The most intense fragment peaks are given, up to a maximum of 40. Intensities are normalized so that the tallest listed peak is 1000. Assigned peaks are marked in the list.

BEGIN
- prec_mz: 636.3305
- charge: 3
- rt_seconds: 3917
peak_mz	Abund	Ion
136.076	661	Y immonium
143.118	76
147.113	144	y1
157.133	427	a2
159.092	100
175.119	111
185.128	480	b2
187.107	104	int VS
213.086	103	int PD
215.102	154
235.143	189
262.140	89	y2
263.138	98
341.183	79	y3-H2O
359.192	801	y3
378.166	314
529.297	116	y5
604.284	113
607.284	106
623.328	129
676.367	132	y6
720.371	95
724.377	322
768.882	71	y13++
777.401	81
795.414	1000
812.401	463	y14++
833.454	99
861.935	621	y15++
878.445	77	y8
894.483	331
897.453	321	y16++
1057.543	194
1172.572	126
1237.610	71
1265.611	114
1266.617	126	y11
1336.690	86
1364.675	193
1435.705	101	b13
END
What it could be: {"LAVSNRPYQAMFGLPDK": "99%"}
Modified residues: none; Formula: C86H135N23O24S; Calculated monoisotopic mass: 1905.9771 Da; Matched intensity: 55%; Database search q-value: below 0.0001; Protein: histidine kinase (Pden_0047, A1AY20); Taxon: Paracoccus denitrificans; Neutral mass: 1905.970 Da; Residues the ladder does not order: N5-R6, P7-Q9, A10-M11

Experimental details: The sample was taken from Paracoccus denitrificans SD1. The proteins were cleaved with trypsin. Fragmentation by HCD; spectra measured on Orbitrap Exploris 480.